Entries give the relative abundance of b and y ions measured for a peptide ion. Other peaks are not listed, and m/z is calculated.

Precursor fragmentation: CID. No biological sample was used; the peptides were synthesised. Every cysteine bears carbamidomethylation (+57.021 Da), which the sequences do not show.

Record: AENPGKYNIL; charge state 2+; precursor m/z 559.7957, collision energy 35
201.087/160 (b2)
245.186/50 (y2)
315.130/350 (b3)
325.697/210 (y5^2+)
354.208/10 (y6^2+)
359.229/10 (y3)
380.685/30 (b7^2+)
402.734/50 (y7^2+)
412.183/30 (b4)
437.706/120 (b8^2+)
459.756/960 (y8^2+)
469.204/70 (b5)
494.248/1000 (b9^2+)
522.292/90 (y4)
524.277/40 (y9^2+)
597.299/100 (b6)
650.387/20 (y5)
707.409/50 (y6)
760.362/50 (b7)
804.461/720 (y7)
874.405/250 (b8)
918.504/250 (y8)
987.489/200 (b9)

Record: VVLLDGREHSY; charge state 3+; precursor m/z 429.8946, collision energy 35
199.144/70 (b2)
374.672/70 (y6^2+)
488.728/60 (y8^2+)
540.339/20 (b5)
545.270/1000 (y9^2+)
594.804/50 (y10^2+)

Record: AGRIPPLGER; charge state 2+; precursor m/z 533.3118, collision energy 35
175.119/250 (y1)
285.167/438 (b3)
286.164/62 (y5^2+)
334.690/156 (y6^2+)
353.224/94 (b7^2+)
361.183/31 (y3)
381.735/62 (b8^2+)
398.251/188 (b4)
446.256/94 (b9^2+)
469.283/156 (y8^2+)
474.267/62 (y4)
495.304/94 (b5)
497.793/62 (y9^2+)
571.320/125 (y5)
668.373/1000 (y6)
705.441/250 (b7)
762.462/125 (b8)
781.457/406 (y7)
891.505/562 (b9)